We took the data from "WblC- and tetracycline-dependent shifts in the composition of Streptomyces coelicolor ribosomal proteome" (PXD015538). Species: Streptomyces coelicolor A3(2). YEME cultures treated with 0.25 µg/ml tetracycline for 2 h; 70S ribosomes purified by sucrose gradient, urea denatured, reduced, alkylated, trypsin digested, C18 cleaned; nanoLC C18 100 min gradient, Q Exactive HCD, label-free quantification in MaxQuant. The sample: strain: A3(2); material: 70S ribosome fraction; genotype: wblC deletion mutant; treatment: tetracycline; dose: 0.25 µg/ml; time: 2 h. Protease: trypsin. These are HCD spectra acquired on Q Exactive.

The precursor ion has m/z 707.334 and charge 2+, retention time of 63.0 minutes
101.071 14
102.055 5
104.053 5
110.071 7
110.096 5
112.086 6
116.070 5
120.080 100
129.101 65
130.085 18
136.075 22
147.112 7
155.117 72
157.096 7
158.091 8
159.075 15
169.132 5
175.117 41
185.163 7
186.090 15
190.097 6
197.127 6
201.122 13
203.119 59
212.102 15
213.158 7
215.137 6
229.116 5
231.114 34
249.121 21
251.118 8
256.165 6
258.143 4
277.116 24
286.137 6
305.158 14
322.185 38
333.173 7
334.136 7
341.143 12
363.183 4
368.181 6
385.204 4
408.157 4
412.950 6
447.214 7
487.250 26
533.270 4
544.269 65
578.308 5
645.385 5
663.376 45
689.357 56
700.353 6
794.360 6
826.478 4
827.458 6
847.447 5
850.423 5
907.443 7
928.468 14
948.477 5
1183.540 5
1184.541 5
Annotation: y1+ (147.112), y2+ (333.173), y3+ (447.214), y4+ (544.269), y6+ (794.360), y7+ (907.443), y9+ (1183.540), b2+ (231.114), y1-H2O+ (129.101), y1-NH3+ (130.085), a2+ (203.119), int(MFE) (408.157), immonium E (102.055), immonium M (104.053), immonium F (120.080), immonium Y (136.075), y9+ isotope (1184.541)
Leading candidate: VMFELSYPNE(+57.02)K
Conf.: 90%
Not ruled out: none in contention
Monoisotopic mass: 1412.6646 Da
Matched intensity: 41%
Cleavages seen: 7 of 10
Protein's organism: Streptomyces coelicolor